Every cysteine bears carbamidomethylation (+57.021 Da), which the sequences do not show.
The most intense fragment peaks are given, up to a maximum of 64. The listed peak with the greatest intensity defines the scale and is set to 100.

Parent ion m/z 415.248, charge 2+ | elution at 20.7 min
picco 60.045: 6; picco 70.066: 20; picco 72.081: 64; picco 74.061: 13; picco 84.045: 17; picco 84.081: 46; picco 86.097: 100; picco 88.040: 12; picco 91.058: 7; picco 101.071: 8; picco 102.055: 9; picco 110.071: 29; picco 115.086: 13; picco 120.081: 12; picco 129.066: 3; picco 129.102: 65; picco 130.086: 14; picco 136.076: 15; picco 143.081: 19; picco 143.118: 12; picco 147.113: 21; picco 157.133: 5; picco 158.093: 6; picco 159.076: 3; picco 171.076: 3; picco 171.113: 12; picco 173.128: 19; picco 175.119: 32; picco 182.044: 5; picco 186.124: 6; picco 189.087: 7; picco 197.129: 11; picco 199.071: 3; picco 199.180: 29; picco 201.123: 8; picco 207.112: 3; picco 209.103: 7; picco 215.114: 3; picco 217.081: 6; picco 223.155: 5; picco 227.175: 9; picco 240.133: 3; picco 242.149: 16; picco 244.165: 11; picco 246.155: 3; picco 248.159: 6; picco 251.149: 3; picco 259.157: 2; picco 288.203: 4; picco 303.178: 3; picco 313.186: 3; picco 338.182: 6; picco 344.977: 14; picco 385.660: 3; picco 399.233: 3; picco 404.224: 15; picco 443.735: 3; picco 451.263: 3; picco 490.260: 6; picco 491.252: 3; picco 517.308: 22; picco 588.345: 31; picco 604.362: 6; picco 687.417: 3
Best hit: AAVAITQR, 0.99
PTMs: none; Intensity explained: 43%; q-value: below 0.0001; Measured neutral mass: 828.481 Da
Explained peaks:
- y1, 175.119
- y2, 303.178
- y3, 404.224
- y4, 517.308
- y4^2, 259.157
- y5, 588.345
- y6, 687.417
- b2, 143.081
- b3, 242.149
- b4, 313.186
- y1-NH3, 158.093
- a2, 115.086
- V immonium, 72.081
- T immonium, 74.061
- Q-NH3 immonium, 84.045
- L/I immonium, 86.097
- Q immonium, 101.071

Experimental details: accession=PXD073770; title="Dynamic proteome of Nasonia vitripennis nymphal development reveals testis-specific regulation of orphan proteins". Material from Nasonia vitripennis was analysed. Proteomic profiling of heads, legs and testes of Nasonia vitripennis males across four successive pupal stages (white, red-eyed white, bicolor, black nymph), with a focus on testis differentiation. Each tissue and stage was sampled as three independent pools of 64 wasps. Digest: trypsin. Measurements were performed with Q Exactive HF as the instrument.